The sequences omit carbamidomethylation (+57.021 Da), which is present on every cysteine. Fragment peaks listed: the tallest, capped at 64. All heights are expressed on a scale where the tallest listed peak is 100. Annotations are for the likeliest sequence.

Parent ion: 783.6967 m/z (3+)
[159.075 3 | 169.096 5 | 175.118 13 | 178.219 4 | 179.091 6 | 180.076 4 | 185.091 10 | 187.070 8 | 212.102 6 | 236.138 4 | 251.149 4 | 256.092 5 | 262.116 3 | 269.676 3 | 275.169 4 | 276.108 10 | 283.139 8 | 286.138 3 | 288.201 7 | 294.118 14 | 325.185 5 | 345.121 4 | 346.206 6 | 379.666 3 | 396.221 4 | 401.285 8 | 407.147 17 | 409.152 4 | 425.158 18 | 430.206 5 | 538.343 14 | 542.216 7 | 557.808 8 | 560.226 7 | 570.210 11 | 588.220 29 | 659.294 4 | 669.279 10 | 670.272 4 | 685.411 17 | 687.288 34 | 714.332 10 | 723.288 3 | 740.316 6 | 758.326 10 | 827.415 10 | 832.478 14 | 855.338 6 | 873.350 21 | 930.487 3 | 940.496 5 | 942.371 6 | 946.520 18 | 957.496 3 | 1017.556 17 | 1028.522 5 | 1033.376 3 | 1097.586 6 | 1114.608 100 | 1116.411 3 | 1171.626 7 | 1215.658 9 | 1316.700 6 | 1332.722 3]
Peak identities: {"y9": 1114.608, "b5": 687.288, "b4": 588.220, "b7": 873.350, "b3": 425.158, "y7": 946.520, "y5": 685.411, "y8": 1017.556, "b3-H2O": 407.147, "b2": 294.118, "y4": 538.343, "y6": 832.478, "y1": 175.118, "b4-H2O": 570.210, "b5-H2O": 669.279, "b2-H2O": 276.108, "int. PANFFH": 714.332, "b6": 758.326, "y10": 1215.658, "int. PAN": 283.139, "y3": 401.285, "int. AD": 187.070, "y9^2+": 557.808, "a4": 560.226, "y2": 288.201, "b7-H2O": 855.338, "y9-NH3": 1097.586, "b6-H2O": 740.316, "y11": 1316.700, "int. PANF": 430.206, "int. PA": 169.096, "int. HL": 251.149, "a5": 659.294, "int. NMY": 409.152, "b1": 180.076, "b6^2+": 379.666, "int. VAD": 286.138, "b9-H2O": 1116.411, "int. AD-CO": 159.075, "y4^2+": 269.676, "b8": 1033.376, "int. NF": 262.116}
Proposed sequence: (ac)-HNMYVADCTTPANFFHLLR, probability 0.90
Mods: acetylation on the N-terminus | Formula: C105H153N29O29S2 | Calculated monoisotopic mass: 2348.0830 Da | Matched intensity: 82% | Bond coverage: 18 of 18 | From protein: oxoglutarate dehydrogenase (succinyl-transferring) (kgd, A5FKI2) | Residues whose order the peaks leave open: none

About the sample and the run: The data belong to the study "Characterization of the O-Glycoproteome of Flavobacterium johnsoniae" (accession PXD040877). Sample organism: Flavobacterium johnsoniae UW101. The sample: strain: UW101; material: soluble fraction; extract: SDS-PAGE gel bands, trypsin digest. The protease here was trypsin. Note that the instrument was Orbitrap Fusion Lumos.